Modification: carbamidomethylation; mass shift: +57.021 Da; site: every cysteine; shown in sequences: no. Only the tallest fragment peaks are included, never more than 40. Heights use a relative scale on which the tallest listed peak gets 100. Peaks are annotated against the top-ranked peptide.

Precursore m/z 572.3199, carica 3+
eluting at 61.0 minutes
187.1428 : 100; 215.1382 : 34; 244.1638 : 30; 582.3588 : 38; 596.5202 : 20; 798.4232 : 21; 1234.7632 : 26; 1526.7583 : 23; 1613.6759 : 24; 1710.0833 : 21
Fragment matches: 187.1428: a2, 215.1382: b2, 244.1638: y2, 582.3588: y5, 798.4232: y7
Candidates:
#1 TIPMFLTISEPLQPK [strong, 90%]
PTMs: none
Chemical formula: C80H131N17O22S
Error: +0.2 ppm
Explained intensity: 66%
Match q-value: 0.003
Neutral mass: 1713.938 Da
Residues the ladder does not order: T1-I2, P3-I8, S9-E10, P11-Q13, P14-K15

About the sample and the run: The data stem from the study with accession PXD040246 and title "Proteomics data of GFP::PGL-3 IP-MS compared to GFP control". The sample was taken from Caenorhabditis elegans. Conditions of this sample: material: embryos; treatment: heat stress (26 °C); extract: GFP-Trap immunoprecipitation. Proteins were proteolysed with trypsin. Acquired on Orbitrap Exploris 480 with HCD.